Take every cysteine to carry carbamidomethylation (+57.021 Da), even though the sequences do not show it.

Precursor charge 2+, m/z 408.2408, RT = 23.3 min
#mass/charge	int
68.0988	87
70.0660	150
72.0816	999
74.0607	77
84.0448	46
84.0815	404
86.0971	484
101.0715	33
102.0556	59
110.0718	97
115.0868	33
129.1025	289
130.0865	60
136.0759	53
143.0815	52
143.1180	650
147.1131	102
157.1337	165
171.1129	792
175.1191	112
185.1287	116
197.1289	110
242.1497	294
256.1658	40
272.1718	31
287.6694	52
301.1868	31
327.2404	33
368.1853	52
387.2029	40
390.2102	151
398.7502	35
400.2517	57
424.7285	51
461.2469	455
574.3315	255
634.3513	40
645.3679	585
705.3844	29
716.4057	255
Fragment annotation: 175.1191 y1+ +R, 390.2102 y3+ +SQ, 461.2469 y4+ +A, 574.3315 y5+ +L, 287.6694 y5++, 645.3679 y6+ +A, 716.4057 y7+ +A, 171.1129 b2+ +VA, 242.1497 b3+ +A, 143.1180 a2+, 115.0868 internal AA-CO, 143.0815 internal AA, 157.1337 internal AL-CO, 185.1287 internal AL, 256.1658 internal AAL, 72.0816 V immonium, 84.0448 Q-NH3 immonium, 86.0971 L/I immonium, 101.0715 Q immonium
ID: VAALASQR [near certain]
Modified residues: none | Precursor error: +1.2 ppm | Bond coverage: 6 of 7 | Source protein: Acetyl-CoA carboxylase (WBGene00095227, A0A2A6CU41) | Protein positions: 2191-2198 | Species: Pristionchus pacificus | Observed mass: 814.467 Da

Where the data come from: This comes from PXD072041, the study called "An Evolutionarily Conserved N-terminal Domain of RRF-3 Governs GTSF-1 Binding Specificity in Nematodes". Species in the dataset: Caenorhabditis briggsae and Pristionchus pacificus. Sample conditions: material: whole animals (gravid adults); genotype: wild type; treatment: IgG control (rabbit IgG); time: adult; extract: immunoprecipitation. enzyme=trypsin. How were the spectra acquired? On Q Exactive Plus, using HCD.